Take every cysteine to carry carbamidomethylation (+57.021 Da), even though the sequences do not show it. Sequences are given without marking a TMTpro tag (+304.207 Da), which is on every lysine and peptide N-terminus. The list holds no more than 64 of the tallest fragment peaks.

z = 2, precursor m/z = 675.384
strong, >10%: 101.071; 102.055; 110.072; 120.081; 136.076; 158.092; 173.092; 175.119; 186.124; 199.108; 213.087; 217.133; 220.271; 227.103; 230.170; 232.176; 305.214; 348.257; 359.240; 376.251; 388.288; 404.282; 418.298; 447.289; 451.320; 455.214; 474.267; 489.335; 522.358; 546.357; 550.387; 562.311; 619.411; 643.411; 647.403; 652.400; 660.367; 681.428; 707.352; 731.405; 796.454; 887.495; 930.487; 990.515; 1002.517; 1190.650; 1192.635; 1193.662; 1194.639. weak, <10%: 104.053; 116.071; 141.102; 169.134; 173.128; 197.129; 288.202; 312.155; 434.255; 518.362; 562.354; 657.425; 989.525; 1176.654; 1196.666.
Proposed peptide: ASEDLEIIR
Estimated confidence: probable, 90%
Modifications: only the fixed ones
Peak labels: 175.119: y1, 376.251: b1, 305.214: intact tag, 102.055: E immonium, 643.411: y5, 158.092: y1-NH3, 707.352: b4, 348.257: a1, 288.202: y2

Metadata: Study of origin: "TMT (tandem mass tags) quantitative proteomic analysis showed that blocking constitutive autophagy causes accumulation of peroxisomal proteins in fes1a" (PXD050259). The material is from Arabidopsis thaliana. Sample conditions: material: seedlings; medium: MS solid medium. Enzymatic digestion was performed using trypsin. Instrument and fragmentation method: Q Exactive HF, HCD.